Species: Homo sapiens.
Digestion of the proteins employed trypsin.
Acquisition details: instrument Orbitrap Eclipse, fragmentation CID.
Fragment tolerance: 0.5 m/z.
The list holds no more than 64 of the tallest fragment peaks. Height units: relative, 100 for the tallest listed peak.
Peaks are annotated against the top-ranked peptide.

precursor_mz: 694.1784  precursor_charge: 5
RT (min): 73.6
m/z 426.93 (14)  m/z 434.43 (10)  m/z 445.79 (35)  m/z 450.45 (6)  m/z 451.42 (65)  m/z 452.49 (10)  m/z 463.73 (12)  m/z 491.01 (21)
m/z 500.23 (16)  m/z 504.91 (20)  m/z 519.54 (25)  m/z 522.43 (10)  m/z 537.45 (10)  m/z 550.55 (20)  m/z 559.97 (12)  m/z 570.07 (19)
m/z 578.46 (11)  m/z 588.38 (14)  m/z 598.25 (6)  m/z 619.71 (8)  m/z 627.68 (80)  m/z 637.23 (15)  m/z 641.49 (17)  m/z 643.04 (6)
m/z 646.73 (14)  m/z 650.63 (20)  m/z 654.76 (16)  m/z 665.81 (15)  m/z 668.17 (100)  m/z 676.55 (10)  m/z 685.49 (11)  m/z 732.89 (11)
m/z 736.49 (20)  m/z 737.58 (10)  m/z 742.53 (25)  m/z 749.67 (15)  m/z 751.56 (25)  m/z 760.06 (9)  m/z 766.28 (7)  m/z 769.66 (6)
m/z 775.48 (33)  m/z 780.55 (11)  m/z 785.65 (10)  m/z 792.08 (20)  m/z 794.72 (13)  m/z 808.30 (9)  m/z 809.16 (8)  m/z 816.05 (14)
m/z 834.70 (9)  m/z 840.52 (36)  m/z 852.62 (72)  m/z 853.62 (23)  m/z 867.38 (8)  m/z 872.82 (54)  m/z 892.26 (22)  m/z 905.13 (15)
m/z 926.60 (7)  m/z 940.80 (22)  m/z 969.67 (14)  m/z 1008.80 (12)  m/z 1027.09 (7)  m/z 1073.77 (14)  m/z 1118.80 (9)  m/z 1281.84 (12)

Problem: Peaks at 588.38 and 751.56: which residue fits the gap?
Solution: Gap 163.18: tyrosine (Y), residue mass 163.06.

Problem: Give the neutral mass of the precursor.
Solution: Take the m/z, subtract 1.00728, multiply what remains by 5, and you get 3465.856 Da.

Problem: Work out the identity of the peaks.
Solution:
b1 or y1-NH3: 434.43
y1: 451.42
y1 iso1: 452.49
y3²⁺: 491.01
y4²⁺: 519.54
y5²⁺: 570.07
b3: 588.38
y6²⁺: 619.71
y12³⁺: 627.68
y13³⁺: 665.81
y7²⁺: 668.17
y8²⁺: 749.67
b4: 751.56
b13-H2O²⁺: 785.65
b13²⁺: 794.72
y19³⁺: 840.52
b5: 852.62
b5 iso1: 853.62
y20³⁺: 872.82
y12²⁺: 940.80
y15²⁺: 1118.80

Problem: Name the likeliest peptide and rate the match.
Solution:
* [TMTpro]-EPGYTPPGAGNQNPPGMYPVTGPK[TMTpro]K[TMTpro], confident